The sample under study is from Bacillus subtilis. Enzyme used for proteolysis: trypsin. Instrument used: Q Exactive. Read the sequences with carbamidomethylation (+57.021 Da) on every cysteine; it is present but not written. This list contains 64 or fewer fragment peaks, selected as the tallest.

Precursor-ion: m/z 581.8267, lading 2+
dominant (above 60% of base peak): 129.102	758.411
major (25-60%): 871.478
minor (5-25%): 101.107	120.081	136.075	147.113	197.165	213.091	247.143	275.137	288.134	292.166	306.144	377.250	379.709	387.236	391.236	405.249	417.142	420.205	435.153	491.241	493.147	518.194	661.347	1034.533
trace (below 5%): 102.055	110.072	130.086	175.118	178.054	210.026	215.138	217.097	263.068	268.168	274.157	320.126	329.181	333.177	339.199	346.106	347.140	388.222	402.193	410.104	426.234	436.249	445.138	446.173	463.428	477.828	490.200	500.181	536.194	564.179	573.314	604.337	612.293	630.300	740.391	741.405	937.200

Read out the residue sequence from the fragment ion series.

From precursor m/z 581.8267 and charge 2+, the neutral mass comes to 1161.639 Da.

The y-ion series, read from the C-terminus, with a start of 19.018 (water plus a proton):
y1 147.113: +128.095 = K
y 333.177: +186.064 = possibly W, or A + D, or E + G
y 420.205: +87.028 = S
y 491.241: +71.036 = A
y 604.337: +113.096 = L/I
y 661.347: +57.010 = G
y 758.411: +97.064 = P
y 871.478: +113.067 = L/I
y 1034.533: +163.055 = Y
Subtract the last y ion from the whole peptide (MH+): 128.11 = K

b series, N-terminal residue first, counted from a proton (1.007):
b2 292.166: +291.159 = possibly K + Y
b3 405.249: +113.083 = L/I

So far the sequence reads KYLPGLAS[186.064]K, with masses in place of the unread parts. Each L may be isoleucine.

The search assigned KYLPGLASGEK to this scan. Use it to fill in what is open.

- GE: calculated 186.064, observed 186.064
The peptide's calculated mass is 1161.639 Da.

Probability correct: 99%
Peak annotations:
y8+ 758.411
y1-H2O+ 129.102
y9+ 871.478
b3+ 405.249
y10+ 1034.533
b3-H2O+ 387.236
y1+ 147.113
a1+ 101.107
b2+ 292.166
y7+ 661.347
y4+ 420.205
y5+ 491.241
y8++ 379.709
imm Y 136.075
b2-NH3+ 275.137
a3+ 377.250
y1-NH3+ 130.086
b3-NH3+ 388.222
y8-H2O+ 740.391
imm E 102.055
int. LPG 268.168
y3+ 333.177
y6+ 604.337
int. PGLAS 426.234
y9++ 436.249
b2-H2O+ 274.157
p-NH3++ 573.314
y4-H2O+ 402.193
int. GLAS 329.181